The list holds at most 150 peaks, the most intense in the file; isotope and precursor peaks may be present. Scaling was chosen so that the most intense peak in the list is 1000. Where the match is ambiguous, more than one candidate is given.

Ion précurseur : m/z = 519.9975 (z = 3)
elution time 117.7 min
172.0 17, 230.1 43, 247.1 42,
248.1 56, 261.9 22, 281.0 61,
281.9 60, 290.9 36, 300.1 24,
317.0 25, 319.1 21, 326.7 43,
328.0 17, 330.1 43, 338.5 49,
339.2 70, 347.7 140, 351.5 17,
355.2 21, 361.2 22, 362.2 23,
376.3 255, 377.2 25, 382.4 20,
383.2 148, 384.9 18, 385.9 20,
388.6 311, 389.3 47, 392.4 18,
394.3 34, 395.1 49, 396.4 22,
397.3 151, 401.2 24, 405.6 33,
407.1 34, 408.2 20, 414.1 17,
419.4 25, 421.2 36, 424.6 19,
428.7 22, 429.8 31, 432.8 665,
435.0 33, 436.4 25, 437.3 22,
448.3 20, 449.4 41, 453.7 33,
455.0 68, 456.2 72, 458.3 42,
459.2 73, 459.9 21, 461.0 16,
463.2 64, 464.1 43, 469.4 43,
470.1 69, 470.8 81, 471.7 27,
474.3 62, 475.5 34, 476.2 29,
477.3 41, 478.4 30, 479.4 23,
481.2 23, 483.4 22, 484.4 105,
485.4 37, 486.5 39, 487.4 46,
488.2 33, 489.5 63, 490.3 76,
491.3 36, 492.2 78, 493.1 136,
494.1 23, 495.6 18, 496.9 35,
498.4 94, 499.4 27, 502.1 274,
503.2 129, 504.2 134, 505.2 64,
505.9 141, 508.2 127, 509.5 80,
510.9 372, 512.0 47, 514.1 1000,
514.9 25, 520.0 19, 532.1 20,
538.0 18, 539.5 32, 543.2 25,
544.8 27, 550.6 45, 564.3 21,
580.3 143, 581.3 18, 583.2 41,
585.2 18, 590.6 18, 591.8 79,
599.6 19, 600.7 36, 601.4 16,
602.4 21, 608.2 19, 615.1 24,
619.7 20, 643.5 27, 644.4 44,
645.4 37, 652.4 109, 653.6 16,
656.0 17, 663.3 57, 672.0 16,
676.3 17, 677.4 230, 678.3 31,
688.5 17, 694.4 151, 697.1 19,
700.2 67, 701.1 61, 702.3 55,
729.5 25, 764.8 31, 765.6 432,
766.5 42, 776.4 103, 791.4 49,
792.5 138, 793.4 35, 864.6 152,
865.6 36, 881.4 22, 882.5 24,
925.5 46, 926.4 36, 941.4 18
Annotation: y4++ 347.7 | y1+ 376.3 | y1+ isotope 377.2 | b5++ 383.2 | y5++ 397.3 | b6++ 432.8 | b8-H2O++ 509.5 | precursor-H2O+++ 514.1 | y3+ 580.3 | y3+ isotope 581.3 | b4+ 652.4 | y4-NH3+ 677.4 | y4-NH3+ isotope 678.3 | y4+ 694.4 | b5+ 765.6 | b5+ isotope 766.5 | y5-NH3+ 776.4 | b6+ 864.6 | b6+ isotope 865.6
Peptide: [TMT6plex]-LIPVLVNGM[Oxidation]K[TMT6plex] [99%]
PTMs: a TMT 6/10/11-plex tag on the N-terminus, oxidation on M9 and a TMT 6/10/11-plex tag on K10
Chemical formula: C66[13C]8H130N14[15N]2O17S
Calculated monoisotopic mass: 1556.9730 Da
Share of listed intensity explained: 39%
Source protein: Transportin-1 (TNPO1, Q92973)
Residues: 308-317
Protein's organism: Homo sapiens
Residues the ladder does not order: L1-V4, G8-M9

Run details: Derived from Homo sapiens. The sample: fraction: 18. The proteins had been digested by trypsin. Spectra were recorded on Orbitrap Fusion Lumos using CID fragmentation. Fragment masses are of low resolution, good to about 0.5 m/z.